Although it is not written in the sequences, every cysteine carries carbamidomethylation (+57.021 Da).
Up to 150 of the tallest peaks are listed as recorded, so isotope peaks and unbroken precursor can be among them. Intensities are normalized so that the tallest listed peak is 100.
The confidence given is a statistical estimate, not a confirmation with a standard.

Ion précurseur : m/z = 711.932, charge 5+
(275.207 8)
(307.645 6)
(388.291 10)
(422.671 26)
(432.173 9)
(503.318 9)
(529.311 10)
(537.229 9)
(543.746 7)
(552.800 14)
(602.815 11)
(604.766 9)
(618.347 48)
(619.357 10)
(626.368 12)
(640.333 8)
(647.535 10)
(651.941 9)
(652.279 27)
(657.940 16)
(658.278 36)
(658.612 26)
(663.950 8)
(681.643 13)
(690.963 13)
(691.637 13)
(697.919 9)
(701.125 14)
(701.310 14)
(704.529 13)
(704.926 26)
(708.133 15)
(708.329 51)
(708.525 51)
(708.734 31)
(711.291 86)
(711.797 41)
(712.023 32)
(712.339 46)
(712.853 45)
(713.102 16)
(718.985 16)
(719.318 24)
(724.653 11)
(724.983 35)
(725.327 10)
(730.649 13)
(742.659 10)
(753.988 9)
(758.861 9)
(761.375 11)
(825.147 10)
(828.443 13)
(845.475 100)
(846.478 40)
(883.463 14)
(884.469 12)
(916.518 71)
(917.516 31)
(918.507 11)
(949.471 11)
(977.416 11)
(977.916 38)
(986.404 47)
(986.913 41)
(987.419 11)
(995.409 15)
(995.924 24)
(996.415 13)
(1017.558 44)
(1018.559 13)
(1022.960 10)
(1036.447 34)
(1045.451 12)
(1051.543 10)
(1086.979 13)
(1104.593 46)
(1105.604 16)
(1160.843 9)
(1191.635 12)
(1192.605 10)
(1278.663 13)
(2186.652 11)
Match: EQHQHSDLDSNQTHSSGTVTSSSSTANIDDLKK selected as M+1
Assignment confidence: fairly confident
Other possibilities: none found
Mods: none | Elemental formula: C142H228N46O61 | Monoisotopic mass: 3553.6153 Da | Source protein: Cytoskeleton-associated protein 5 (CKAP5, Q14008) | Position in protein: 1990-2022 | Protein's organism: Homo sapiens | Precursor neutral mass: 3554.624 Da (M+1 peak) | Order not shown by the fragments: E1-H14, S15-T18, V19-T20, N27-I28
Fragment matches:
mz,ion
275.207,y2
388.291,y3
503.318,y4
618.347,y5
845.475,y7
916.518,y8
1017.558,y9
1104.593,y10
552.800,y10^2
1191.635,y11
1278.663,y12
949.471,y19^2
995.409,b18^2
663.950,b18^3
730.649,b20^3
828.443,y7-17
422.671,b7-18^2
537.229,b9-17^2
986.404,b18-18^2
1036.447,b19-17^2
1086.979,b20-17^2
708.133,precursor-18^5
708.329,precursor-17^5
708.525,precursor-17^5 M+1
846.478,y7 M+1
917.516,y8 M+1
986.913,b18-18^2 M+1
987.419,b18-18^2 M+2
1018.559,y9 M+1
1105.604,y10 M+1

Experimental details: Origin (species): Homo sapiens. Sample conditions: strain: U2OS; treatment: hydroxyurea; time: 2 h; extract: His10-SUMO-2 conjugate purification (denaturing). The digestion used trypsin. Fragmentation: HCD.